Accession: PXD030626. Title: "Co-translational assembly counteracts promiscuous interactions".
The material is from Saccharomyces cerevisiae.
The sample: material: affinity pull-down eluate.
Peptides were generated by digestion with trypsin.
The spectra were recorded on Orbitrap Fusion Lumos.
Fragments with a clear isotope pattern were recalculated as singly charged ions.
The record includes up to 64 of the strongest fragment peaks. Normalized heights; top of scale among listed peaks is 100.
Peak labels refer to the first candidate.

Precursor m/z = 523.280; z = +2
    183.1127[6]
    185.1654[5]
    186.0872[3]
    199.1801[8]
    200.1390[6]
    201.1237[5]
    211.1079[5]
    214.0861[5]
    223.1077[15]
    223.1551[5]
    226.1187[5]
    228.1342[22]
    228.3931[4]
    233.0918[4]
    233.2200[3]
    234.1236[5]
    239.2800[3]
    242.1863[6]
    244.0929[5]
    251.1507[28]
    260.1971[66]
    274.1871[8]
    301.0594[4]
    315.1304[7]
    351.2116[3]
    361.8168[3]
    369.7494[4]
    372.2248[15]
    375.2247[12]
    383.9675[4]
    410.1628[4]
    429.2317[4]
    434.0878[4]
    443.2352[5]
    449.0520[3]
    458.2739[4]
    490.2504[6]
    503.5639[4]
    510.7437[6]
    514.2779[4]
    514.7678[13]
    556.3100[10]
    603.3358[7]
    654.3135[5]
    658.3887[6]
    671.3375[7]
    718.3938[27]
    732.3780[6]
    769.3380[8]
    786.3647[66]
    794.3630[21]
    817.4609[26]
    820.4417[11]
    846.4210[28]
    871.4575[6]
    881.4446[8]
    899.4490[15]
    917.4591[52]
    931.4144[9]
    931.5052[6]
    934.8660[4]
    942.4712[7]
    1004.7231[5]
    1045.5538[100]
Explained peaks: {"y(2)+ +LK": 260.1971, "y(3)+ +D": 375.2247, "y(4)+ +D": 490.2504, "y(5)+ +L": 603.3358, "y(6)+ +E": 732.3780, "y(7)+ +N": 846.4210, "y(8)+ +A": 917.4591, "b(2)+ +KA": 200.1390, "b(5)+ +NEL": 556.3100, "b(6)+ +D": 671.3375, "b(7)+ +D": 786.3647, "b(8)+ +L": 899.4490, "y(2)-H2O+": 242.1863, "b(2)-NH3+": 183.1127, "b(6)-NH3+": 654.3135, "b(7)-NH3+": 769.3380, "b(8)-H2O+": 881.4446, "a(8)+": 871.4575, "precursor-H2O++": 514.2779, "precursor-NH3++": 514.7678, "precursor+": 1045.5538, "internal AN": 186.0872, "internal NE": 244.0929, "internal ANE": 315.1304}
Peptide call: KANELDDLK [99%]
PTMs: none
Molecular formula: C44H76N12O17
Calculated mass: 1044.5451 Da
Bond coverage: 8 of 8
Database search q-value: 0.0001
Protein match: DNA mismatch repair protein MSH2 (MSH2, P25847)
Position in protein: 875-883
Observed mass: 1044.545 Da
Order not shown by the fragments: none